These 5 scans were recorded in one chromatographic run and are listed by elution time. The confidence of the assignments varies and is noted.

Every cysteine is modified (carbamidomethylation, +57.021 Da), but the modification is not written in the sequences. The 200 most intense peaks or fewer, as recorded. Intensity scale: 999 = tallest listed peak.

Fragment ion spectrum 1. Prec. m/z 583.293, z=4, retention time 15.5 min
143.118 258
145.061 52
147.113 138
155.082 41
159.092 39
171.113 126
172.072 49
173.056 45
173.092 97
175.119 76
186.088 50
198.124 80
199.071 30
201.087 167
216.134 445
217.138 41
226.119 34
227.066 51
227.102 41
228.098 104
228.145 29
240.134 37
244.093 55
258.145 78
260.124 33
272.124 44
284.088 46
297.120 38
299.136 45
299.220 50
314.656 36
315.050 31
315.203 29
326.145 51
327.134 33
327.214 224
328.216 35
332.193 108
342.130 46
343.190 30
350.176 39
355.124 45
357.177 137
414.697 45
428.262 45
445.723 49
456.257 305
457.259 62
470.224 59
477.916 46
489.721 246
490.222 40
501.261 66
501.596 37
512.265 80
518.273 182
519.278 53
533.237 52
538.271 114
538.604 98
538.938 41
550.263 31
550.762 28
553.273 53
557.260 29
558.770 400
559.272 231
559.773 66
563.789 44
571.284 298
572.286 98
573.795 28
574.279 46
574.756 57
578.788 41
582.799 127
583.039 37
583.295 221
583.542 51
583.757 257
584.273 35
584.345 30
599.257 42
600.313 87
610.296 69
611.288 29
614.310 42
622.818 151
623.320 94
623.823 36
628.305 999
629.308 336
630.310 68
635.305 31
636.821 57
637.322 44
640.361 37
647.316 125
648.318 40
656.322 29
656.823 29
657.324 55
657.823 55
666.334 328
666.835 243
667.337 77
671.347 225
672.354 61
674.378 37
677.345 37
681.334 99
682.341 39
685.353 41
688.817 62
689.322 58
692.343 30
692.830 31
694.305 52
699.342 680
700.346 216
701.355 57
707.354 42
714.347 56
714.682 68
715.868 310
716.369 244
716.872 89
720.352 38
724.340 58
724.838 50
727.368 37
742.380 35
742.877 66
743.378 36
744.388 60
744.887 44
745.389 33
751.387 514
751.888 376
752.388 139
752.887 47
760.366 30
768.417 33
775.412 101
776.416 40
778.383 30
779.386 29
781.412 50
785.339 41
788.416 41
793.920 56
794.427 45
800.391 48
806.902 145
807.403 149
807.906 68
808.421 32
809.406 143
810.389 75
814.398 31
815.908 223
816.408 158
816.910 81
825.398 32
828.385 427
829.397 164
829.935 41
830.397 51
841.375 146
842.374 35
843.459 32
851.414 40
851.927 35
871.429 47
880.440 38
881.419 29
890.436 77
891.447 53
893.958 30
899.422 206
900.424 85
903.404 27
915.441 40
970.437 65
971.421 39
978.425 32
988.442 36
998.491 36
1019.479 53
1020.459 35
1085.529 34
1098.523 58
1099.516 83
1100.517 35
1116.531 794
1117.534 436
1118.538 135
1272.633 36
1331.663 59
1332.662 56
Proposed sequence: RAVEN[Deamidated]GAEAVSKPEDKEWGQK with an M+1 precursor - 0.90
Mods: deamidation on N5
Explained intensity: 74%
Precursor neutral mass: 2329.143 Da (M+1 peak)
What each peak is: 143.118 internal-AV-CO | 145.061 internal-N[Deamidated]G-CO | 147.113 y1 | 159.092 imm W | 171.113 internal-AV | 173.056 internal-N[Deamidated]G | 173.092 internal-AE-CO | 186.088 internal-GQ | 198.124 internal-SK-H2O | 201.087 internal-AE | 216.134 internal-SK | 217.138 internal-SK 13C | 227.102 internal-PE | 228.145 b2 | 244.093 internal-N[Deamidated]GA | 258.145 y2-NH3 | 272.124 internal-AEA | 299.220 a3 | 314.656 b6^2+ | 315.203 internal-VSK | 327.214 b3 | 328.216 b3 13C | 332.193 y3 | 342.130 internal-PED | 350.176 b7^2+ | 414.697 b8^2+ | 428.262 a4 | 445.723 y7^2+ | 456.257 b4 | 457.259 b4 13C | 470.224 internal-KPED | 501.261 y13^3+ | 501.596 y13^3+ 13C | 518.273 y4 | 519.278 y4 13C | 553.273 b5-H2O | 558.770 y9^2+ | 559.272 y9^2+ 13C | 559.773 y9^2+ 13C2 | 571.284 b5 | 572.286 b5 13C | 578.788 precursor-NH3^4+ | 583.039 precursor^4+ | 583.295 precursor^4+ 13C | 583.542 precursor^4+ 13C2 | 600.313 a6 | 610.296 b6-H2O | 614.310 y10-NH3^2+ | 622.818 y10^2+ | 623.320 y10^2+ 13C | 623.823 y10^2+ 13C2 | 628.305 b6 | 629.308 b6 13C | 630.310 b6 13C2 | 647.316 y5 | 648.318 y5 13C | 657.324 y11-H2O^2+ | 657.823 y11-NH3^2+ | 666.334 y11^2+ | 666.835 y11^2+ 13C | 667.337 y11^2+ 13C2 | 671.347 a7 | 672.354 a7 13C | 681.334 b7-H2O | 682.341 b7-H2O 13C | 699.342 b7 | 700.346 b7 13C | 701.355 b7 13C2 | 707.354 y12-NH3^2+ | 715.868 y12^2+ | 716.369 y12^2+ 13C | 716.872 y12^2+ 13C2 | 742.380 y13-H2O^2+ | 742.877 y13-NH3^2+ | 743.378 y13-NH3^2+ 13C | 751.387 y13^2+ | 751.888 y13^2+ 13C | 752.388 y13^2+ 13C2 | 752.887 y13^2+ 13C3 | 775.412 y6 | 776.416 y6 13C | 800.391 a8 | 806.902 y14-H2O^2+ | 807.403 y14-H2O^2+ 13C | 807.906 y14-H2O^2+ 13C2 | 815.908 y14^2+ | 816.408 y14^2+ 13C | 816.910 y14^2+ 13C2 | 828.385 b8 | 871.429 y16-NH3^2+ | 881.419 b9-H2O | 890.436 y7 | 891.447 y7 13C | 899.422 b9 | 900.424 b9 13C | 998.491 b10 | 1019.479 y8 | 1085.529 b11 | 1098.523 y9-H2O | 1099.516 y9-NH3 | 1100.517 y9-NH3 13C | 1116.531 y9 | 1117.534 y9 13C | 1118.538 y9 13C2 | 1331.663 y11 | 1332.662 y11 13C

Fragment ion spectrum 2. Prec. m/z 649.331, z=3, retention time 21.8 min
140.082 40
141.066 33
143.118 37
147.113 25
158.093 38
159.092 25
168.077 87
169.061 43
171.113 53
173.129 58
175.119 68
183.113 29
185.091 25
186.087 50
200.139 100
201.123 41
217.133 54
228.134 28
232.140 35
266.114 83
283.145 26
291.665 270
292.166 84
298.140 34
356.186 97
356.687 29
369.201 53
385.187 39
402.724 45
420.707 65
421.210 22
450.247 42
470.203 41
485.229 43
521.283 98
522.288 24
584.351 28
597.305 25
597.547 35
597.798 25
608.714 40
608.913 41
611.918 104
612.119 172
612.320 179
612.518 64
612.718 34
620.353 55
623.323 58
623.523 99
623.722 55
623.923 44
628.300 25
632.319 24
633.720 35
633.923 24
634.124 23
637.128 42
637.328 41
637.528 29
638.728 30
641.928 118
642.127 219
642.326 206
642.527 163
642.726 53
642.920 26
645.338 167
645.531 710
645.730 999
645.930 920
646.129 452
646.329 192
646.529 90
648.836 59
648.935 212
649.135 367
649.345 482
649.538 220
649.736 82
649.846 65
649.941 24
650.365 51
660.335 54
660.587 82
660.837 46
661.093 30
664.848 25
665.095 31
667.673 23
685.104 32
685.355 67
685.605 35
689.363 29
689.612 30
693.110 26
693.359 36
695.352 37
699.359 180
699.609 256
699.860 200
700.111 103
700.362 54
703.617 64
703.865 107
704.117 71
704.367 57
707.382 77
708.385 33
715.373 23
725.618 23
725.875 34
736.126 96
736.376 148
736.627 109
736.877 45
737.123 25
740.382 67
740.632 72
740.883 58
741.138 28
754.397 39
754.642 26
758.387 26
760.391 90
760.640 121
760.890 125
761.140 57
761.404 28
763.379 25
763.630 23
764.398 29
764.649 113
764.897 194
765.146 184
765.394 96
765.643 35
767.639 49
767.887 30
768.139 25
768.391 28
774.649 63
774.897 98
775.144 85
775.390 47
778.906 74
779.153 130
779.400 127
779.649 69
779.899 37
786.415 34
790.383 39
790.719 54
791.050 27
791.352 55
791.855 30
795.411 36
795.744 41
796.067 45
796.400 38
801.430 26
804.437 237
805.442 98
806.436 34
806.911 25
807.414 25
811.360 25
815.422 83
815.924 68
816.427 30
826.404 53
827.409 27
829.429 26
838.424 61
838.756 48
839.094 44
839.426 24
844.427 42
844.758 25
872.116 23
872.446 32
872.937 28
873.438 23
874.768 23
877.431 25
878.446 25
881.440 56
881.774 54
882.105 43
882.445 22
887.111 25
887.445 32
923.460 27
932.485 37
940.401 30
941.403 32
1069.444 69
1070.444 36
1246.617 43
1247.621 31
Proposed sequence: VTDPTGKGAGEQPSVAAFGR with an M+1 precursor - 0.90
Mods: none
Explained intensity: 11%
Precursor neutral mass: 1944.971 Da (M+1 peak)
What each peak is: 158.093 y1-NH3 | 173.129 a2 | 175.119 y1 | 183.113 b2-H2O | 201.123 b2 | 232.140 y2 | 298.140 b3-H2O | 402.724 y8^2+ | 450.247 y4 | 521.283 y5 | 522.288 y5 13C | 620.353 y6 | 689.363 y7-H2O | 699.359 b7 | 707.382 y7 | 708.385 y7 13C | 758.387 y16-NH3^2+ | 774.897 b17-H2O^2+ | 786.415 y8-H2O | 804.437 y8 | 805.442 y8 13C | 806.911 y17-NH3^2+ | 807.414 y17-NH3^2+ 13C | 815.422 y17^2+ | 815.924 y17^2+ 13C | 816.427 y17^2+ 13C2 | 872.937 y18^2+ | 873.438 y18^2+ 13C | 877.431 b19-NH3^2+ | 923.460 y19^2+ | 932.485 y9 | 1246.617 y13 | 1247.621 y13 13C

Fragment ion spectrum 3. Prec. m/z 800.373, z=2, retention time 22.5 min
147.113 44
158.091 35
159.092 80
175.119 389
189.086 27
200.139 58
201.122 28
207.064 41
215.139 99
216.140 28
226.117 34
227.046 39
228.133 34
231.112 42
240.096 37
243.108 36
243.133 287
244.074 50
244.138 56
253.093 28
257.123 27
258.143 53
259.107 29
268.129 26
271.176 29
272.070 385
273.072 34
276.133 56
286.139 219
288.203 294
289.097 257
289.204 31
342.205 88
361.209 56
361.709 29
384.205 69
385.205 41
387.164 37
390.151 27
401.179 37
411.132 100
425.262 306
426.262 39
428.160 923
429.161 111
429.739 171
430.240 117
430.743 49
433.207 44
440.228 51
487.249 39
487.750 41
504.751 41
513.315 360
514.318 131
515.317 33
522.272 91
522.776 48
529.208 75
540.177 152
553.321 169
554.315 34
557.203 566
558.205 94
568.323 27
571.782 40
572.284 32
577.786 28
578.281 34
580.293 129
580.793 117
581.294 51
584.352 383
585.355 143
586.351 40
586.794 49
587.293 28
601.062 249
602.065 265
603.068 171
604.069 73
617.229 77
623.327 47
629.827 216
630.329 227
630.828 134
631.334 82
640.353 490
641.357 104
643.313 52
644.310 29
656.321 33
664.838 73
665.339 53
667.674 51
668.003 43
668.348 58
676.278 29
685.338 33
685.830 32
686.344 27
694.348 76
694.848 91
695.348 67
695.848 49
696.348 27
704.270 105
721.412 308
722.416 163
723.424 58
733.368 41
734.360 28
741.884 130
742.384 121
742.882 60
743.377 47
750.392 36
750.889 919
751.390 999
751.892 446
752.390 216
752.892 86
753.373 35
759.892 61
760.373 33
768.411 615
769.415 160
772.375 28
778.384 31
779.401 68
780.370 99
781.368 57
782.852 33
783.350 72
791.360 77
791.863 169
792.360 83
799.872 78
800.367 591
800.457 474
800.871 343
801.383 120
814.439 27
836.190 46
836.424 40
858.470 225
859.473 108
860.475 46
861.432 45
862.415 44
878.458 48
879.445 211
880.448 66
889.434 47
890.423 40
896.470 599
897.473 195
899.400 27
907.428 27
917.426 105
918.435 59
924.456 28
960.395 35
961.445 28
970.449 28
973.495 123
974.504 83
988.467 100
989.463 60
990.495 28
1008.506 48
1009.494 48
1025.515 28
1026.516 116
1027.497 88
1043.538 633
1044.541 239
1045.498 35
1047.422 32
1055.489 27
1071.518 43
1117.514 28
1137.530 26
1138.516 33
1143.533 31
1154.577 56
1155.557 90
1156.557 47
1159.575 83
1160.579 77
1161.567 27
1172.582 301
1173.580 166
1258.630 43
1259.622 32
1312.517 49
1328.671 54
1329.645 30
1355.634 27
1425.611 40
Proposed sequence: CQ[Ammonia-loss]KEFQQDQHLR - 0.40
Precursor neutral mass: 1598.731 Da
What each peak is: 158.091 y1-NH3 | 175.119 y1 | 244.074 a2 | 271.176 y2-NH3 | 272.070 b2 | 273.072 b2 13C | 288.203 y2 | 289.204 y2 13C | 425.262 y3 | 426.262 y3 13C | 529.208 b4 | 553.321 y4 | 656.321 y10-NH3^2+ | 664.838 y10^2+ | 665.339 y10^2+ 13C | 668.348 y5 | 676.278 b5 | 791.360 precursor-H2O^2+ | 791.863 precursor-NH3^2+ | 792.360 precursor-NH3^2+ 13C | 800.367 precursor^2+ | 800.871 precursor^2+ 13C | 924.456 y7 | 1047.422 b8 | 1328.671 y10 | 1425.611 b11

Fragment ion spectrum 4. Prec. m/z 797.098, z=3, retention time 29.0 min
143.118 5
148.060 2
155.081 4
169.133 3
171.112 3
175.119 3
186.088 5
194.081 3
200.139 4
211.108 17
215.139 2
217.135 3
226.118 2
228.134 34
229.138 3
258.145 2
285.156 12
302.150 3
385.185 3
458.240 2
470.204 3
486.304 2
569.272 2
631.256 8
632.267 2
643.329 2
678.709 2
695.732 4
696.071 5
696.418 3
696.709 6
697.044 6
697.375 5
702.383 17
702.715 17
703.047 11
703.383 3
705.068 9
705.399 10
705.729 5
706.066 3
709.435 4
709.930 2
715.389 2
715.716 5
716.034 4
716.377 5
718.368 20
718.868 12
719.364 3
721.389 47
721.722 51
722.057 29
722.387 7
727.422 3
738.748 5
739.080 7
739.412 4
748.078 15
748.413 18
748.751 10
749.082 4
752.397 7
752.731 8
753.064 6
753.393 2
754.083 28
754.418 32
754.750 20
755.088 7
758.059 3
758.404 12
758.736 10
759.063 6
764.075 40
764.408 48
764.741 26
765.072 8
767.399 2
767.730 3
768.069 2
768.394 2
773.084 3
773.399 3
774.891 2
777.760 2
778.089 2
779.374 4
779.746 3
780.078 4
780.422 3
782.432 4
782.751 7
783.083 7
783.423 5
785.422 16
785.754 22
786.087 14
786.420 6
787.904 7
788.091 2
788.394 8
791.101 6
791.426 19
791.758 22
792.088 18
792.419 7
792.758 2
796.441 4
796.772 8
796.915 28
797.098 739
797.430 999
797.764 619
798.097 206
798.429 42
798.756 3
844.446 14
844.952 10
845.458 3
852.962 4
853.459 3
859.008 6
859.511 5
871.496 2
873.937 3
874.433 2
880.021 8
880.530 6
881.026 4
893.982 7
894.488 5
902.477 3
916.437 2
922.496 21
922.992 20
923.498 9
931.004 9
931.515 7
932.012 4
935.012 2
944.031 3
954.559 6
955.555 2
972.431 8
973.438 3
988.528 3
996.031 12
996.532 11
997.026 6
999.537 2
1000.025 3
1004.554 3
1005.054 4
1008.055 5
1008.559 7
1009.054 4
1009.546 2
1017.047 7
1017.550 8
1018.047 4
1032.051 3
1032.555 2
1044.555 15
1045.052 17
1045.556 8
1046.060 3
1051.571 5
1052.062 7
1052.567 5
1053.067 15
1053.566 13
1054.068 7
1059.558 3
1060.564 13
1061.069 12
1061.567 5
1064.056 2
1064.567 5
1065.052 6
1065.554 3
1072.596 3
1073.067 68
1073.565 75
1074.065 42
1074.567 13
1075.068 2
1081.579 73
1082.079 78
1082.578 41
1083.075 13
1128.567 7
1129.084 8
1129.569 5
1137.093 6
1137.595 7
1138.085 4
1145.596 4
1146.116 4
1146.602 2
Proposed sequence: VQGPFGVIRPPLRGQRPQEEE - 0.99
Mods: none
Explained intensity: 84%
Precursor neutral mass: 2388.272 Da
What each peak is: 148.060 y1 | 155.081 internal-GP | 186.088 internal-QG | 200.139 a2 | 211.108 b2-NH3 | 226.118 internal-PQ | 228.134 b2 | 229.138 b2 13C | 285.156 b3 | 302.150 internal-GPF | 385.185 y6-H2O^2+ | 569.272 b6-NH3 | 631.256 y5 | 702.383 y18^3+ | 702.715 y18^3+ 13C | 703.047 y18^3+ 13C2 | 703.383 y18^3+ 13C3 | 709.435 b13^2+ | 718.368 y12^2+ | 718.868 y12^2+ 13C | 719.364 y12^2+ 13C2 | 721.389 y19^3+ | 721.722 y19^3+ 13C | 722.057 y19^3+ 13C2 | 722.387 y19^3+ 13C3 | 764.075 y20^3+ | 764.408 y20^3+ 13C | 764.741 y20^3+ 13C2 | 765.072 y20^3+ 13C3 | 787.904 y13-NH3^2+ | 791.101 precursor-H2O^3+ | 791.426 precursor-NH3^3+ | 791.758 precursor-NH3^3+ 13C | 792.088 precursor-NH3^3+ 13C2 | 792.419 precursor-NH3^3+ 13C3 | 797.098 precursor^3+ | 797.430 precursor^3+ 13C | 797.764 precursor^3+ 13C2 | 798.097 precursor^3+ 13C3 | 844.446 y14-NH3^2+ | 844.952 y14-NH3^2+ 13C | 845.458 y14-NH3^2+ 13C2 | 852.962 y14^2+ | 853.459 y14^2+ 13C | 871.496 b16-NH3^2+ | 880.021 b16^2+ | 893.982 y15-NH3^2+ | 894.488 y15-NH3^2+ 13C | 922.496 y16-NH3^2+ | 922.992 y16-NH3^2+ 13C | 923.498 y16-NH3^2+ 13C2 | 931.004 y16^2+ | 954.559 b9 | 955.555 b9 13C | 972.431 y8 | 973.438 y8 13C | 996.031 y17-NH3^2+ | 996.532 y17-NH3^2+ 13C | 997.026 y17-NH3^2+ 13C2 | 1004.554 y17^2+ | 1005.054 y17^2+ 13C | 1044.555 y18-NH3^2+ | 1045.052 y18-NH3^2+ 13C | 1045.556 y18-NH3^2+ 13C2 | 1046.060 y18-NH3^2+ 13C3 | 1053.067 y18^2+ | 1053.566 y18^2+ 13C | 1054.068 y18^2+ 13C2 | 1073.067 y19-NH3^2+ | 1073.565 y19-NH3^2+ 13C | 1074.065 y19-NH3^2+ 13C2 | 1074.567 y19-NH3^2+ 13C3 | 1081.579 y19^2+ | 1082.079 y19^2+ 13C | 1082.578 y19^2+ 13C2 | 1083.075 y19^2+ 13C3 | 1137.093 y20-NH3^2+ | 1137.595 y20-NH3^2+ 13C | 1145.596 y20^2+

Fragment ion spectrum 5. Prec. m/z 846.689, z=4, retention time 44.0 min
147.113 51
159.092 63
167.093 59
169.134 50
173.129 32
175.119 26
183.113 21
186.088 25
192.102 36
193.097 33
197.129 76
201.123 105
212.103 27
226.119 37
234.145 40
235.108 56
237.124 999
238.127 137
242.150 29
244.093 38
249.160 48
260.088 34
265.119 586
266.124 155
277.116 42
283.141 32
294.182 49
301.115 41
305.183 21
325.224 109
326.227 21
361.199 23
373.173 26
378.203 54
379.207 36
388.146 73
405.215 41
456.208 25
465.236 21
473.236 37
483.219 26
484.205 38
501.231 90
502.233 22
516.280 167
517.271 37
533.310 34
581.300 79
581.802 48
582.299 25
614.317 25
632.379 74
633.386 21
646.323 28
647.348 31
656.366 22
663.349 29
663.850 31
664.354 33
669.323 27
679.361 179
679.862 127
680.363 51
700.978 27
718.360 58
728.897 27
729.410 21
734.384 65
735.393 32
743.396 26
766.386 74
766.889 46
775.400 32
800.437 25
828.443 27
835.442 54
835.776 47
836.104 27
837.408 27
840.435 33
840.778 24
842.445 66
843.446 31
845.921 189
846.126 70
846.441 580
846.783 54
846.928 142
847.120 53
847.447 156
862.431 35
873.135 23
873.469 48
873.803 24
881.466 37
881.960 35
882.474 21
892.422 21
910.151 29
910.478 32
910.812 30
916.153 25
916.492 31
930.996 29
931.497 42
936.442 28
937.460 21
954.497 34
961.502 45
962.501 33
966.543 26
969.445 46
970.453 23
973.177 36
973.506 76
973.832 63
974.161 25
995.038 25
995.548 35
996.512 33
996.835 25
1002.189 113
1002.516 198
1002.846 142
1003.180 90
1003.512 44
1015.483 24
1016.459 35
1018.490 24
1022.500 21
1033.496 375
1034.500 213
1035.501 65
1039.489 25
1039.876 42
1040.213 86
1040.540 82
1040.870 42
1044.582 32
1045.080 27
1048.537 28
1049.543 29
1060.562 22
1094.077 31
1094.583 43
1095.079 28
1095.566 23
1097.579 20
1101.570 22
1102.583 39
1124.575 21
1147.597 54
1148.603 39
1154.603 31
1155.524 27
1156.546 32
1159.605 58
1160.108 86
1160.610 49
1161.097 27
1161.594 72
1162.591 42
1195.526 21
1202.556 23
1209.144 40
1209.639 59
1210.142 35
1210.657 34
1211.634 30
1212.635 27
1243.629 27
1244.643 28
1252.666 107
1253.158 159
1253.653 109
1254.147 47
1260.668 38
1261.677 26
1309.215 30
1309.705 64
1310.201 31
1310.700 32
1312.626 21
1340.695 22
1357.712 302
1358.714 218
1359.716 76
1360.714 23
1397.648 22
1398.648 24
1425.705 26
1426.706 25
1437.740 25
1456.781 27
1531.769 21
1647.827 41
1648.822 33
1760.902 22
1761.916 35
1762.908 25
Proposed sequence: TYISGDQLSVDDVKVYAAVPVKPSDAFPNASK with an M+2 precursor - 0.95
Mods: none
Explained intensity: 63%
Precursor neutral mass: 3382.727 Da (M+2 peak)
What each peak is: 147.113 y1 | 169.134 internal-VP-CO | 173.129 internal-IS-CO | 183.113 internal-IS-H2O | 186.088 internal-NA | 197.129 internal-VP | 201.123 internal-IS | 212.103 internal-PN | 234.145 y2 | 235.108 internal-YA | 237.124 a2 | 238.127 a2 13C | 242.150 internal-QL | 244.093 internal-DQ | 260.088 internal-SGD | 265.119 b2 | 266.124 b2 13C | 283.141 internal-PNA | 301.115 internal-GDQ | 305.183 y3 | 325.224 internal-PVK | 326.227 internal-PVK 13C | 373.173 internal-ISGD | 378.203 b3 | 388.146 internal-SGDQ | 405.215 internal-VYAA | 465.236 b4 | 516.280 y5 | 581.300 y11^2+ | 581.802 y11^2+ 13C | 582.299 y11^2+ 13C2 | 646.323 y6-NH3 | 663.349 y6 | 664.354 y6 13C | 679.361 y13^2+ | 679.862 y13^2+ 13C | 680.363 y13^2+ 13C2 | 728.897 y14^2+ | 734.384 y7 | 735.393 y7 13C | 835.442 y24^3+ | 835.776 y24^3+ 13C | 836.104 y24^3+ 13C2 | 873.135 y25^3+ | 873.469 y25^3+ 13C | 873.803 y25^3+ 13C2 | 881.466 y17^2+ | 881.960 y17^2+ 13C | 930.996 y18^2+ | 931.497 y18^2+ 13C | 936.442 y9 | 973.177 y28^3+ | 973.506 y28^3+ 13C | 973.832 y28^3+ 13C2 | 974.161 y28^3+ 13C3 | 995.038 y19^2+ | 995.548 y19^2+ 13C | 1002.189 y29^3+ | 1002.516 y29^3+ 13C | 1002.846 y29^3+ 13C2 | 1003.180 y29^3+ 13C3 | 1015.483 y10-H2O | 1016.459 y10-NH3 | 1033.496 y10 | 1034.500 y10 13C | 1035.501 y10 13C2 | 1039.876 y30^3+ | 1040.213 y30^3+ 13C | 1040.540 y30^3+ 13C2 | 1040.870 y30^3+ 13C3 | 1044.582 y20^2+ | 1045.080 y20^2+ 13C | 1159.605 y22^2+ | 1160.108 y22^2+ 13C | 1160.610 y22^2+ 13C2 | 1161.594 y11 | 1162.591 y11 13C | 1209.144 y23^2+ | 1209.639 y23^2+ 13C | 1210.142 y23^2+ 13C2 | 1243.629 y12-NH3 | 1252.666 y24^2+ | 1253.158 y24^2+ 13C | 1253.653 y24^2+ 13C2 | 1254.147 y24^2+ 13C3 | 1260.668 y12 | 1261.677 y12 13C | 1309.215 y25^2+ | 1340.695 y13-NH3 | 1357.712 y13 | 1358.714 y13 13C | 1359.716 y13 13C2 | 1360.714 y13 13C3 | 1456.781 y14 | 1761.916 y17 | 1762.908 y17 13C

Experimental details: Sample from Arabidopsis thaliana. The study follows total protein levels in Arabidopsis seeds at five physiological stages of germination: dry seed and 6, 26, 48 and 72 hours after imbibition, each in three biological replicates. The proteome was compared with total and polysome-associated mRNA from the same extracts to test whether changes in polysome association precede changes in protein abundance. Freeze-dried seeds extracted in Tris/sucrose/KCl/MgCl2 buffer with cycloheximide and chloramphenicol; chloroform/methanol precipitation; tryptic digest; Oasis HLB SPE cleanup; nanoAcquity 2-D UPLC coupled to Q Exactive HF. Recorded for this sample: strain: Columbia-0; material: germinating seeds; genotype: wild type; extract: total protein, chloroform/methanol precipitation, tryptic digest. The sample was digested using trypsin. Instrument = Q Exactive HF; fragmentation = HCD.